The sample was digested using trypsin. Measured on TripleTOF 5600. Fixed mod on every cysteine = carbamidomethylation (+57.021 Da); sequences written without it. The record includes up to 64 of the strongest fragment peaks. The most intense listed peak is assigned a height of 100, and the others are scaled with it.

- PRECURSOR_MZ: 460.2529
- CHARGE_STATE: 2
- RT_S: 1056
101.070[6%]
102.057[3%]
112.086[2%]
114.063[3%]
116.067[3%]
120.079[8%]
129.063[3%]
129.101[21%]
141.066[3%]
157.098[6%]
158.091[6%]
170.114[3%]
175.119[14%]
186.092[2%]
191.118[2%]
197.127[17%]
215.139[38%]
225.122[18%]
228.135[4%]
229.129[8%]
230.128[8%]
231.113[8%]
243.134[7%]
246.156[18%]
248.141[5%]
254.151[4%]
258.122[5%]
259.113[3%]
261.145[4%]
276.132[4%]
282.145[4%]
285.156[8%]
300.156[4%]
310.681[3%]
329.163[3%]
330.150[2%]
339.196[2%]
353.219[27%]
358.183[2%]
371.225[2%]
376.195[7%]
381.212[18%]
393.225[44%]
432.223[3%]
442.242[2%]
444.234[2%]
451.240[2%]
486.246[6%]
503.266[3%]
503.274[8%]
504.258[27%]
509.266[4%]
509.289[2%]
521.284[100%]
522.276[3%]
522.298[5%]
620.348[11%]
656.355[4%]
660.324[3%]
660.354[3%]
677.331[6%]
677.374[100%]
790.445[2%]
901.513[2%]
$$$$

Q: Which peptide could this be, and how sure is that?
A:
  ELGVQFAR - 99%

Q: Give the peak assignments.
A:
  175.12 y1
  246.16 y2
  393.23 y3
  521.28 y4
  261.15 y4 2+
  620.35 y5
  310.68 y5 2+
  677.37 y6
  243.13 b2
  300.16 b3
  158.09 y1-NH3
  229.13 y2-NH3
  376.20 y3-NH3
  503.27 y4-H2O
  504.26 y4-NH3
  660.35 y6-NH3
  225.12 b2-H2O
  282.15 b3-H2O
  381.21 b4-H2O
  102.06 a1
  215.14 a2
  129.10 GV-CO internal
  157.10 GV internal
  228.14 VQ internal
  248.14 QF-CO internal
  276.13 QF internal
  285.16 GVQ internal
  432.22 GVQF internal
  101.07 immonium Q
  112.09 immonium R-NH3
  120.08 immonium F

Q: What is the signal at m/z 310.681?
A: m/z 310.681, ion y5 2+, the last 5 residues (VQFAR), charge 2+.